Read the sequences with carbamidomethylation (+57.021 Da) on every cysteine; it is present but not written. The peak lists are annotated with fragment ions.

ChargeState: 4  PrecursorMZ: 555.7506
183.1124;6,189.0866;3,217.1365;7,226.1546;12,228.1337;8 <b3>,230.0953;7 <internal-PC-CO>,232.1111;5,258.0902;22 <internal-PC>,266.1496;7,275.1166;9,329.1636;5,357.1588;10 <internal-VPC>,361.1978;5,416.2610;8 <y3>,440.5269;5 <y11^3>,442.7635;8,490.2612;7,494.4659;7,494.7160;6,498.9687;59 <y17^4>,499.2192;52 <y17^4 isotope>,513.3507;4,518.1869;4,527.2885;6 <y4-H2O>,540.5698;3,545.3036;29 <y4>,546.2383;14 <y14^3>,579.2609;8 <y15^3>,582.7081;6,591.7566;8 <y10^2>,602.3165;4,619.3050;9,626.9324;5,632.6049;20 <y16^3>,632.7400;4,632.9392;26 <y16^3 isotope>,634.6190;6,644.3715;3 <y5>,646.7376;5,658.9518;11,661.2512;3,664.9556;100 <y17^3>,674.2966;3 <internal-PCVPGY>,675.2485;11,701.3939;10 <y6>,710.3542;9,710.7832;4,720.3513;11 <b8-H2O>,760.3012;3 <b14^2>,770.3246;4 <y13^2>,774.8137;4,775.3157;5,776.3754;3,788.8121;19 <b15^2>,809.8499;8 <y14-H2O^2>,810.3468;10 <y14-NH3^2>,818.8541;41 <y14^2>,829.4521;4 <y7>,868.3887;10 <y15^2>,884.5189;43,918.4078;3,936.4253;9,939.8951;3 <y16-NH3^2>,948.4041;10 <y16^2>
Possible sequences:
  AGVPCVPGYHGEEQGVEQLR with a calcium ion in place of two protons (+37.947 Da); the site is not settled (0.90)
Protein: Acetyl-CoA hydrolase (CTHT_0015140, G0S1X1); Protein positions: 816-835; Taxon: Chaetomium thermophilum; Neutral mass: 2218.973 Da

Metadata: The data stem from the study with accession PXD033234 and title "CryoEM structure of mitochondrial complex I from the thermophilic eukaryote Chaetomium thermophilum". The sample derives from Thermochaetoides thermophila. The sample: material: purified mitochondrial complex I. The proteins were cleaved with trypsin. Instrument and fragmentation method: Orbitrap Fusion Lumos, HCD.